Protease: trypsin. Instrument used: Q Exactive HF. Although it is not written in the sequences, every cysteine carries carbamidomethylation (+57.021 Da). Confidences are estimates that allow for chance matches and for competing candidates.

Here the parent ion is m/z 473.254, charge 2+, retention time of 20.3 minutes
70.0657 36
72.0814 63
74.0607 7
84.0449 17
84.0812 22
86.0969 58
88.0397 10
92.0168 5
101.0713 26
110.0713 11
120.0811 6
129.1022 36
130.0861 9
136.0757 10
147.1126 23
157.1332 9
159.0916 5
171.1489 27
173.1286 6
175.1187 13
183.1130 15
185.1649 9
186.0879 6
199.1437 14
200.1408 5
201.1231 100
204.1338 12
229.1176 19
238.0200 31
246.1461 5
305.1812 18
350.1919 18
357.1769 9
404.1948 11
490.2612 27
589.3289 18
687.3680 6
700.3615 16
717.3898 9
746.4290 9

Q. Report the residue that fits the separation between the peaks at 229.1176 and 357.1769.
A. Subtraction gives 128.0593, which matches the residue mass of glutamine (Q) (128.0586).

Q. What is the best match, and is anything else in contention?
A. DIQVGQTGK
Match confidence: 0.99

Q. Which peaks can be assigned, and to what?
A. 72.0814 (imm V), 74.0607 (imm T), 84.0449 (imm Q-NH3), 84.0812 (imm K-NH3), 86.0969 (imm L/I), 88.0397 (a1), 101.0713 (imm Q), 129.1022 (y1-H2O), 130.0861 (y1-NH3), 147.1126 (y1), 186.0879 (int(GQ)), 201.1231 (a2), 204.1338 (y2), 229.1176 (b2), 305.1812 (y3), 350.1919 (y7-H2O++), 357.1769 (b3), 490.2612 (y5), 589.3289 (y6), 700.3615 (y7-NH3), 717.3898 (y7)

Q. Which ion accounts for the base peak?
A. The peak at m/z 201.1231 comes from a2, that is, the first 2 residues (DI), charge 1+, minus CO.

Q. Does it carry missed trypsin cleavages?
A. No missed cleavages.

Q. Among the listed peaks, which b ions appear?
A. b2 and b3.

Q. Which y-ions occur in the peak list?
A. y1, y2, y3, y5, y6 and y7.